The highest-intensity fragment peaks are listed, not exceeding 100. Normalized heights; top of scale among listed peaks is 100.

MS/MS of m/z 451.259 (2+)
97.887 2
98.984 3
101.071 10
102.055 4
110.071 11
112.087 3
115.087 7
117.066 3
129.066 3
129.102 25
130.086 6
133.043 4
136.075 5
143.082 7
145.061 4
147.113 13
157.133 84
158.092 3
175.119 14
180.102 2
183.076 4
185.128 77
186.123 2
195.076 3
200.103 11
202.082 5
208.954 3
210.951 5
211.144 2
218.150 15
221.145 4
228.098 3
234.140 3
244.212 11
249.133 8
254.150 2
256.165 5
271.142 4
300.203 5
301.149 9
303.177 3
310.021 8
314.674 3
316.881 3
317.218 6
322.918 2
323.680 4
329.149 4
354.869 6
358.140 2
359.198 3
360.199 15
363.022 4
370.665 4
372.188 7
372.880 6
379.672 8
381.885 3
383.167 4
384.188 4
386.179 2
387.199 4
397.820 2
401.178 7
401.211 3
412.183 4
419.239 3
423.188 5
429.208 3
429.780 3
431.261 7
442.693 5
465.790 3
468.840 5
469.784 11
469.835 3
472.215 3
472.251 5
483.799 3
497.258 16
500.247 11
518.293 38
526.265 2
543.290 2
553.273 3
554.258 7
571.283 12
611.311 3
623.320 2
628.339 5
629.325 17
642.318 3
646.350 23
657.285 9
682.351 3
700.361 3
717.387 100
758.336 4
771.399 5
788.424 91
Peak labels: 717.387 y7, 788.424 y8, 157.133 a2, 185.128 b2, 518.293 y5, 129.102 y1-H2O, 646.350 y6, 629.325 y6-NH3, 218.150 y2, 147.113 y1, 200.103 AQ internal, 101.071 Q immonium, 301.149 SNV internal, 431.261 y4, 115.087 AA-CO internal, 143.082 AA internal, 372.188 SNVA internal, 401.178 AQSN internal, 317.218 y3, 130.086 y1-NH3, 771.399 y8-NH3, 256.165 b3, 202.082 SN internal, 628.339 y6-H2O, 271.142 AAQ internal, 323.680 y6(2+), 429.208 QSNV internal, 700.361 y7-NH3, 359.198 y7(2+), 314.674 y6-H2O(2+)
Peptide matches:
- IAAQSNVAK (confidence 99%)
Modified residues: none; Chemical formula: C38H68N12O13; Calculated mass: 900.5029 Da; Explained intensity: 64%; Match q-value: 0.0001; From protein: Uncharacterized protein (EHI_160980, C4M2R6); Residues: 165-173; Taxon: Entamoeba histolytica

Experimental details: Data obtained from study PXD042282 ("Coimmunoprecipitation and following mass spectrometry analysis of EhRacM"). Sample species: Entamoeba histolytica HM-1:IMSS. DSP crosslinking, anti-HA agarose immunoprecipitation, HA-peptide elution; SP3 cleanup, reduction/alkylation, on-bead trypsin digestion; nanoLC C18 reverse-phase, Orbitrap Fusion Lumos DDA with HCD; Mascot/Scaffold search. Experimental condition: strain: HM-1:IMSS; material: trophozoites; genotype: HA-EhRacM overexpression; treatment: DSP crosslinking; medium: BIS medium; extract: anti-HA co-immunoprecipitation eluate. The sample was digested using trypsin. Mass spectrometer used: Orbitrap Fusion Lumos.